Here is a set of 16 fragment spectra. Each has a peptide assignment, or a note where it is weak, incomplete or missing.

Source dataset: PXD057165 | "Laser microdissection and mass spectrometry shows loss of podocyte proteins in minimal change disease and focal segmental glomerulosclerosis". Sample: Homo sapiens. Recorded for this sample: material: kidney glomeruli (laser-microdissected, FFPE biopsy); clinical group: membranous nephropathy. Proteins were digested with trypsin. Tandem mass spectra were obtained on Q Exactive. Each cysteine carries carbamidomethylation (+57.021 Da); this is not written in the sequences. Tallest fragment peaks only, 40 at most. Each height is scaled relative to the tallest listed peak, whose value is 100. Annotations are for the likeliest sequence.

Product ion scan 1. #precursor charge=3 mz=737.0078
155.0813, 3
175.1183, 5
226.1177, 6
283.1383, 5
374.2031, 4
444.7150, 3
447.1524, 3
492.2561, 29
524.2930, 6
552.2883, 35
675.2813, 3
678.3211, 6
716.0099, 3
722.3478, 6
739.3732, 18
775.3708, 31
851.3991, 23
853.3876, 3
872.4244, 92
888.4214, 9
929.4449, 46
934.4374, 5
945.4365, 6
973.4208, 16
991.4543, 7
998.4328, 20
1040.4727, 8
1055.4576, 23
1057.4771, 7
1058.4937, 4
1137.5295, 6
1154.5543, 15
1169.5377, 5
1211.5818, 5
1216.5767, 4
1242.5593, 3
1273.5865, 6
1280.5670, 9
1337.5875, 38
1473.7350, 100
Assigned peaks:
* 175.1183 = y1
* 492.2561 = y4
* 678.3211 = y6
* 775.3708 = y7
* 872.4244 = y8
* 929.4449 = y9
* 1154.5543 = y11
* 1211.5818 = y12
* 552.2883 = b6
* 851.3991 = b9
* 998.4328 = b10
* 1055.4576 = b11
* 1280.5670 = b13
* 1337.5875 = b14
* 1040.4727 = y10-NH3
* 1137.5295 = y11-NH3
* 934.4374 = b10-CH4SO
* 991.4543 = b11-CH4SO
* 1273.5865 = b14-CH4SO
* 524.2930 = a6
* 155.0813 = int GP
* 226.1177 = int PQ
* 283.1383 = int GPQ
* 447.1524 = int P[+15.9949]GEM[+15.9949]
Matches:
1. RGPP[+15.9949]GAP[+15.9949]GEM[+15.9949]GPQGPPGEP[+15.9949]GFR	medium
Precursor neutral mass: 2208.002 Da

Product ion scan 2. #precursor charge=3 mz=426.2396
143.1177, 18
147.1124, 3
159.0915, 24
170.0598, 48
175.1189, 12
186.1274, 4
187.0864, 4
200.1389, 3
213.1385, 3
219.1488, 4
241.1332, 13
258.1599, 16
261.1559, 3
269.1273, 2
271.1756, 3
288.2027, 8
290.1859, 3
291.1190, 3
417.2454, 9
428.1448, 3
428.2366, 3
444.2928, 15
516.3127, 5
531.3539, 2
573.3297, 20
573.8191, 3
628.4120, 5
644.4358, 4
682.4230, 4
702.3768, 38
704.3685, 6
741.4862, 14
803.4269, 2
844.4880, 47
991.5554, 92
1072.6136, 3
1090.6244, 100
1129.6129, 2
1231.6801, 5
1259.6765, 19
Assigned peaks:
* 175.1189 = y1
* 288.2027 = y2
* 444.2928 = y4
* 573.3297 = y5
* 702.3768 = y6
* 844.4880 = y7
* 991.5554 = y8
* 1090.6244 = y9
* 271.1756 = y2-NH3
* 1072.6136 = y9-H2O
* 258.1599 = a2
* 290.1859 = int FK[+14.0157]
* 159.0915 = imm W
Matches:
1. WVFK[+14.0157]EEGVLR	fairly high
Elemental formula: C61H93N15O15
Error: -0.5 ppm
Cleavages seen: 8 of 9
Species: Homo sapiens
Precursor neutral mass: 1275.697 Da

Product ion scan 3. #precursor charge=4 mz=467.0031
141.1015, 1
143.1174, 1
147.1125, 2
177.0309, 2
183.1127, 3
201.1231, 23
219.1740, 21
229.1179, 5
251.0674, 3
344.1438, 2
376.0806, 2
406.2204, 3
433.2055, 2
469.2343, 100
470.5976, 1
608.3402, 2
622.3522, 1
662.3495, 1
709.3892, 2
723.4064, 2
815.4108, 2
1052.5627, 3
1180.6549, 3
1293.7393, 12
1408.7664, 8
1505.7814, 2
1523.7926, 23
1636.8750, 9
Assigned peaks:
* 147.1125 = y1
* 622.3522 = y5
* 723.4064 = y6
* 1052.5627 = y9
* 1180.6549 = y10
* 1293.7393 = y11
* 1408.7664 = y12
* 1523.7926 = y13
* 1636.8750 = y14
* 229.1179 = b2
* 1505.7814 = y13-H2O
* 201.1231 = a2
* 344.1438 = int LDD
Matches:
1. DLLDDLKSELTGK[+14.0157]FEK	low
2. DLLDDLKSE[+14.0157]LTGKFEK	very low
3. DLLDDLKSELTGKFE[+14.0157]K	very low
4. DLLDDLK[+14.0157]SELTGKFEK	very low
The doubt is over which residue is modified.
Species: Homo sapiens
Precursor neutral mass: 1863.983 Da

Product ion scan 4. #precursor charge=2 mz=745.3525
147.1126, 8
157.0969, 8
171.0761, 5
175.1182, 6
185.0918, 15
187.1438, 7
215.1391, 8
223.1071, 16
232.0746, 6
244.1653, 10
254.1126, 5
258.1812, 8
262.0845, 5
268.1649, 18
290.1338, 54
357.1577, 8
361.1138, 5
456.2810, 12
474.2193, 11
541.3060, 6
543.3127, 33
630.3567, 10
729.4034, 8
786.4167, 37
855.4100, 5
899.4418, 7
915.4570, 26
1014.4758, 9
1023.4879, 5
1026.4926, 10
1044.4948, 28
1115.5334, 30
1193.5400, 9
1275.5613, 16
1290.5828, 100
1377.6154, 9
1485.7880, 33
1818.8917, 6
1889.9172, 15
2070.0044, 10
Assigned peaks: none
Matches: no peptide assigned
Precursor neutral mass: 1488.690 Da

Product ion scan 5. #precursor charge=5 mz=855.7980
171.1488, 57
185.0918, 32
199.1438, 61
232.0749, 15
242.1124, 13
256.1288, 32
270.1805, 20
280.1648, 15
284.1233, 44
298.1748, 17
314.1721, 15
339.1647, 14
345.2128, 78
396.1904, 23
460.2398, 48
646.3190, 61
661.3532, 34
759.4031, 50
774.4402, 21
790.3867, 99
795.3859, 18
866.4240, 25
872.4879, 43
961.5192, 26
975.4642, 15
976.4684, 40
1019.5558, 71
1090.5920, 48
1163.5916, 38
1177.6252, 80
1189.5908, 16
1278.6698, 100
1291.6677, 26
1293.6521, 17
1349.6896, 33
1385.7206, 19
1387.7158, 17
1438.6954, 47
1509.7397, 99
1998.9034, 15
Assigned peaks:
* 795.3859 = y7
* 866.4240 = y8
* 1163.5916 = y11
* 1998.9034 = b16
Matches:
1. ECCEKPLLEK[+14.0157]SHCIAEVENDEMPADLPSLAADFVESK	very low
2. ECCEK[+14.0157]PLLEKSHCIAEVENDEMPADLPSLAADFVESK	very low
The doubt is over which residue is modified.
Precursor neutral mass: 4273.954 Da

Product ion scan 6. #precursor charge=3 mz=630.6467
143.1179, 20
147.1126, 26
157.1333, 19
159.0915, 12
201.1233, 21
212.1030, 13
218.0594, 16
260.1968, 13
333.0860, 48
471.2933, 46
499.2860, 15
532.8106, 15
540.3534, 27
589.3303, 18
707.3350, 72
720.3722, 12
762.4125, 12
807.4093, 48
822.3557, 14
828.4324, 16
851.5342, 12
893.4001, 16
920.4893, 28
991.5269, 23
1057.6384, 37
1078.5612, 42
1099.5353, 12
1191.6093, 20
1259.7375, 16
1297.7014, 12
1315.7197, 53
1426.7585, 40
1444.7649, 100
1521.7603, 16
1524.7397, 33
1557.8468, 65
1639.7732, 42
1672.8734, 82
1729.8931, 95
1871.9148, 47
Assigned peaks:
* 147.1126 = y1
* 260.1968 = y2
* 589.3303 = y5
* 1057.6384 = y9
* 1315.7197 = y11
* 1444.7649 = y12
* 1557.8468 = y13
* 1672.8734 = y14
* 1729.8931 = y15
* 218.0594 = b2
* 333.0860 = b3
* 1297.7014 = y11-H2O
* 1426.7585 = y12-H2O
* 828.4324 = y14-NH3^2
* 201.1233 = int VT
* 499.2860 = int ELK[+14.0157]N
Matches:
1. CGDLEEELK[+14.0157]NVTNNLK	medium
Precursor neutral mass: 1888.918 Da

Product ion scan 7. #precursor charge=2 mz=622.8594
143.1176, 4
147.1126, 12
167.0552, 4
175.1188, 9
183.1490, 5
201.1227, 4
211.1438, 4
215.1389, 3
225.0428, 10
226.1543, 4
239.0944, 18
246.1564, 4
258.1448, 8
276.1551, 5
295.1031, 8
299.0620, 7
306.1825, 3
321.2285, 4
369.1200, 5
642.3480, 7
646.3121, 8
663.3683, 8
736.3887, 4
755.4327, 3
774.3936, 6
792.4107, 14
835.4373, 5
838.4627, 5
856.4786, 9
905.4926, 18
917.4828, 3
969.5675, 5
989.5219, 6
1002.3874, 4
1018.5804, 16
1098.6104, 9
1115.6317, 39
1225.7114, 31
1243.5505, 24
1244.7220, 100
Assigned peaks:
* 147.1126 = y1
* 276.1551 = y2
* 989.5219 = y8
* 642.3480 = b5
* 755.4327 = b6
* 856.4786 = b7
* 969.5675 = b8
* 1098.6104 = b9
* 258.1448 = y2-H2O
* 838.4627 = b7-H2O
* 1244.7220 = parent
Matches:
1. K[+14.0157]IEEQLTLEK	fairly high
Elemental formula: C55H97N13O19
Error: +1.5 ppm
Cleavages seen: 6 of 9
Species: Homo sapiens
Precursor neutral mass: 1243.704 Da

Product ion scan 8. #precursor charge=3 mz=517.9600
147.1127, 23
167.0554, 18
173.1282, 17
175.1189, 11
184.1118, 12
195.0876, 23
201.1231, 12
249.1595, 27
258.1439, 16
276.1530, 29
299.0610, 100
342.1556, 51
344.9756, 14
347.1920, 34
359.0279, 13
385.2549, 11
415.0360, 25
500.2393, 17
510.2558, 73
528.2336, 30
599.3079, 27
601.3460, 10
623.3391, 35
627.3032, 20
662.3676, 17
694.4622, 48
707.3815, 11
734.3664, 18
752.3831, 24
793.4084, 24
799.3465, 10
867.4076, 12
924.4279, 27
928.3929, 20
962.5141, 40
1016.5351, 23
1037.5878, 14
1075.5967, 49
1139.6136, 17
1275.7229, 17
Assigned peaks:
* 147.1127 = y1
* 347.1920 = y3
* 962.5141 = y9
* 1075.5967 = y10
* 1275.7229 = y12
* 249.1595 = a2
Matches:
1. LYSILGTTLKDE[+14.0157]GK	very low
2. LYSILGTTLKDEGK[+14.0157]	very low
3. LYSILGTTLK[+14.0157]DEGK	very low
The doubt is over which residue is modified.
Precursor neutral mass: 1550.858 Da

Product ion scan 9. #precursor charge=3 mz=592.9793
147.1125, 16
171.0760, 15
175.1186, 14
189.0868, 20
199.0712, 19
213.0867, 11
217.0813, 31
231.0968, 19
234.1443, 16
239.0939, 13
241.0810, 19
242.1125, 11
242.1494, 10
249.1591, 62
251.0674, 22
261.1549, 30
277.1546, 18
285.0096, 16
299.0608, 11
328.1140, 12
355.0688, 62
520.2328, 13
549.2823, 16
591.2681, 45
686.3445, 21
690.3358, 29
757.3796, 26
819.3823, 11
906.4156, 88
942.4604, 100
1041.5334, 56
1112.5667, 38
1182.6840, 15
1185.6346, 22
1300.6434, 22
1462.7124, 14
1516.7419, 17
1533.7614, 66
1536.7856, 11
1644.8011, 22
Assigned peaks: none
Matches: no reliable match
Precursor neutral mass: 1775.916 Da

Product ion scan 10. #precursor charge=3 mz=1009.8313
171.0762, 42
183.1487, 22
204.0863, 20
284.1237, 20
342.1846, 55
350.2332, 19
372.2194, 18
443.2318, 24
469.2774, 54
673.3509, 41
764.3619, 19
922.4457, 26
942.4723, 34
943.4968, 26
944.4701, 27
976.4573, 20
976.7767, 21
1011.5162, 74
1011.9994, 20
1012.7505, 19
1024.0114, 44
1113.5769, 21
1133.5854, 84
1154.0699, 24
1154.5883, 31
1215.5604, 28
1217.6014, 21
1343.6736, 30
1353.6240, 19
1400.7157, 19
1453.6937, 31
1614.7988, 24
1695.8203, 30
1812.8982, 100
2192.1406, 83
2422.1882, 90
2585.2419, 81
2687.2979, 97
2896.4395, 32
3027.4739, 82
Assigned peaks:
* 673.3509 = y6
* 1133.5854 = y10
* 1614.7988 = y14
* 2192.1406 = y19
* 2422.1882 = y21
* 2585.2419 = y22
* 2896.4395 = y25
* 342.1846 = b3
* 443.2318 = b4
* 1217.6014 = b21-H2O^2
* 3027.4739 = parent
Matches:
1. MPITYDN[+0.9840]GFLFIHTDKPVYTPDQSVK	medium
Precursor neutral mass: 3026.472 Da

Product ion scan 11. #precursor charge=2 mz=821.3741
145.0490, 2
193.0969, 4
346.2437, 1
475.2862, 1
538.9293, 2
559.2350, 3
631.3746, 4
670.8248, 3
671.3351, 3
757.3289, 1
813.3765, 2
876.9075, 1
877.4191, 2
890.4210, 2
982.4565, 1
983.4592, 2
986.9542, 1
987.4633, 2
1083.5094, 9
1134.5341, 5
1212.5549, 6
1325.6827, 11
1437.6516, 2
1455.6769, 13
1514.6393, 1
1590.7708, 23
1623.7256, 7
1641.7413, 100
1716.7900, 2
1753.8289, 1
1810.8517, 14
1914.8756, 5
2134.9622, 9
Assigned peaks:
* 346.2437 = y3
* 475.2862 = y4
* 982.4565 = y8
* 1083.5094 = y9
* 1212.5549 = y10
* 670.8248 = y11^2
* 1455.6769 = y12
* 559.2350 = b5
* 1437.6516 = y12-H2O
* 1641.7413 = parent
Matches:
1. ADDKETCFAEEGK[+14.0157]K	medium
2. ADDKETCFAEEGKK[+14.0157]	very low
The doubt is over which residue is modified.
Species: Homo sapiens
Precursor neutral mass: 1640.734 Da

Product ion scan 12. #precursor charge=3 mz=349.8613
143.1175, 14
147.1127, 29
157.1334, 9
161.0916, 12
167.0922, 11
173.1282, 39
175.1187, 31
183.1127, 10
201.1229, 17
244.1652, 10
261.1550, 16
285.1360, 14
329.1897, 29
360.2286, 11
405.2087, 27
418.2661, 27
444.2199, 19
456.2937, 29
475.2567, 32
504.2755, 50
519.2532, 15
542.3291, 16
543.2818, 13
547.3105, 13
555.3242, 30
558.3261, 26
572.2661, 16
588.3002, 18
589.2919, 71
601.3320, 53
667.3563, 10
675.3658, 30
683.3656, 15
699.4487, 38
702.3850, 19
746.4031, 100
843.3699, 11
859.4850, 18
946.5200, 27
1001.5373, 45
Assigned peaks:
* 147.1127 = y1
* 418.2661 = y3
* 547.3105 = y4
* 675.3658 = y5
* 746.4031 = y6
* 859.4850 = y7
* 946.5200 = y8
* 201.1229 = y3-NH3^2
* 161.0916 = a2
Matches:
1. TSLAQEK[+14.0157]EK	medium
2. TSLAQEKE[+14.0157]K	very low
The doubt is over which residue is modified.
Species: Homo sapiens
Precursor neutral mass: 1046.562 Da

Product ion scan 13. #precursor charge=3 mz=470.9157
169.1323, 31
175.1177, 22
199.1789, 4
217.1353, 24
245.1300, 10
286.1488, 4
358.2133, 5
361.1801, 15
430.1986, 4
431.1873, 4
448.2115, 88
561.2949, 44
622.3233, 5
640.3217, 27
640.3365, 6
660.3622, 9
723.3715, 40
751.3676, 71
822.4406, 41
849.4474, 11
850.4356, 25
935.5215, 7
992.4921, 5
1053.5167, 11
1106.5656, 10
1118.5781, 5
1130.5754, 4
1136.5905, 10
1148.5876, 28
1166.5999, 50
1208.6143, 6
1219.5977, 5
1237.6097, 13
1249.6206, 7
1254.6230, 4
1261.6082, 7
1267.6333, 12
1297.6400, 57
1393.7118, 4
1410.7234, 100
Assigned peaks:
* 175.1177 = y1
* 361.1801 = y3
* 448.2115 = y4
* 561.2949 = y5
* 660.3622 = y6
* 1053.5167 = y9
* 1166.5999 = y10
* 1297.6400 = y11
* 245.1300 = b2
* 358.2133 = b3
* 751.3676 = b6
* 850.4356 = b7
* 286.1488 = y2-H2O
* 430.1986 = y4-H2O
* 431.1873 = y4-NH3
* 1148.5876 = y10-H2O
* 640.3217 = y11-H2O^2
* 217.1353 = a2
* 723.3715 = a6
* 822.4406 = a7
* 1410.7234 = parent
Matches:
1. LMLLLEVISGER, carrying a calcium ion in place of two protons (+37.947 Da) at an undetermined site	fairly high
Precursor neutral mass: 1409.725 Da

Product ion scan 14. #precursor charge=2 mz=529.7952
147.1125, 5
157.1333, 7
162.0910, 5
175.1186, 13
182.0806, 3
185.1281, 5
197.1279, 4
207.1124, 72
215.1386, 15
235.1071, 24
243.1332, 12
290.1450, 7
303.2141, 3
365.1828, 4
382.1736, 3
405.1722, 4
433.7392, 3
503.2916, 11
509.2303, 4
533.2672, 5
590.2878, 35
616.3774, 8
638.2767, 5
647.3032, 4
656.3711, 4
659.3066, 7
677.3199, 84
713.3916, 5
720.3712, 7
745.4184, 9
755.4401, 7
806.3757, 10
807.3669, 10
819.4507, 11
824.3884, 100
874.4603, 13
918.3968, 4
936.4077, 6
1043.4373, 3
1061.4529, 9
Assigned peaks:
* 175.1186 = y1
* 303.2141 = y2
* 503.2916 = y4
* 616.3774 = y5
* 745.4184 = y6
* 874.4603 = y7
* 185.1281 = b2
* 157.1333 = a2
Matches:
1. ALEELAT[+27.9949]KR	very low
2. ALEELATK[+27.9949]R	very low
The doubt is over which residue is modified.
Precursor neutral mass: 1057.576 Da

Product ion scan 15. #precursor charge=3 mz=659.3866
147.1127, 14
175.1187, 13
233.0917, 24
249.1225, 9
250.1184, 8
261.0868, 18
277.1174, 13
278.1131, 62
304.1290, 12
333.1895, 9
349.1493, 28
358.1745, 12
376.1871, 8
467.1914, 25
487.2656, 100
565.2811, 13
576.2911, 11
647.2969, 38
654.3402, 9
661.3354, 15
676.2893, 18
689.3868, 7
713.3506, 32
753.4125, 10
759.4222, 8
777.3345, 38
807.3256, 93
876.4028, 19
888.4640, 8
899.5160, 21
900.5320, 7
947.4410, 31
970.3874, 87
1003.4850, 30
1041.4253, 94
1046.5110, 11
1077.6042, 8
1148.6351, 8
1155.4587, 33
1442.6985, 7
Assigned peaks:
* 147.1127 = y1
* 689.3868 = y7
* 899.5160 = y9
* 654.3402 = b6
* 753.4125 = b7
Matches:
1. GEPK[+14.0157]EVVKPVPITSPAVSK	very low
2. GE[+14.0157]PKEVVKPVPITSPAVSK	very low
3. GEPKE[+14.0157]VVKPVPITSPAVSK	very low
The doubt is over which residue is modified.
Precursor neutral mass: 1975.138 Da

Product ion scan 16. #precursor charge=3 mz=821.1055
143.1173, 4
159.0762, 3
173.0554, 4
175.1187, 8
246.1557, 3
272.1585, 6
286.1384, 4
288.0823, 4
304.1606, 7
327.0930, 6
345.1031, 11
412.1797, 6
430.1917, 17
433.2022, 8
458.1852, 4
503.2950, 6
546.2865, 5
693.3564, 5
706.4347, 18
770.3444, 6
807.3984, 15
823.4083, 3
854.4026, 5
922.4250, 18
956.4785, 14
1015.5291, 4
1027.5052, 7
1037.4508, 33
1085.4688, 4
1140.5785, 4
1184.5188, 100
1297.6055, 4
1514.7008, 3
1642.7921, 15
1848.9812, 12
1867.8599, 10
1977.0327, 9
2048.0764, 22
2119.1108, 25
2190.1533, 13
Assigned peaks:
* 175.1187 = y1
* 503.2950 = y4
* 1848.9812 = y15
* 1977.0327 = y16
* 2048.0764 = y17
* 2119.1108 = y18
* 2190.1533 = y19
* 159.0762 = b2
* 272.1585 = b3
* 1015.5291 = y17-H2O^2
* 143.1173 = imm K(ac)
Matches:
1. SALAAAQTQVAEYK[+42.0106]QLKDTLNR	very low
2. SALAAAQTQVAEYKQLK[+42.0106]DTLNR	very low
The doubt is over which residue is modified.
Precursor neutral mass: 2460.295 Da